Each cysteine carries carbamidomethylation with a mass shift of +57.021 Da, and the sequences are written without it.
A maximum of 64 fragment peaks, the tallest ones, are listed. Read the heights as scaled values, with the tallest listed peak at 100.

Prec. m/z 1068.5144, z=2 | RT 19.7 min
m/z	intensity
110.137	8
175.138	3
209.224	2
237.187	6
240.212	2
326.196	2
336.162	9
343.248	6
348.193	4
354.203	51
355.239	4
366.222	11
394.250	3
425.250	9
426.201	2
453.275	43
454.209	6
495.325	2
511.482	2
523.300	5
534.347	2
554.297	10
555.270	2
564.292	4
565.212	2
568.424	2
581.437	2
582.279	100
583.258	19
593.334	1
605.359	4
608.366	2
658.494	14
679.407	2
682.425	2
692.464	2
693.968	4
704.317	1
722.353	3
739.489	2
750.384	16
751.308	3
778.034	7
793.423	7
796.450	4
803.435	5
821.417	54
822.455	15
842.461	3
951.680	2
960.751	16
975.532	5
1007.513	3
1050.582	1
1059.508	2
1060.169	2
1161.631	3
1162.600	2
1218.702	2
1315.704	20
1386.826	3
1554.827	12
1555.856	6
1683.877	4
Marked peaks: 1007.513 y12 | 722.353 y9-17 | 1059.508 precursor-18(2+)
First choice: SEHVEPAAPGPGPNGGGGGPAPAR (confidence 60%)

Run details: Conditions of this sample: run type: standard. For these spectra the fragmentation method was HCD. Source: synthetic peptides.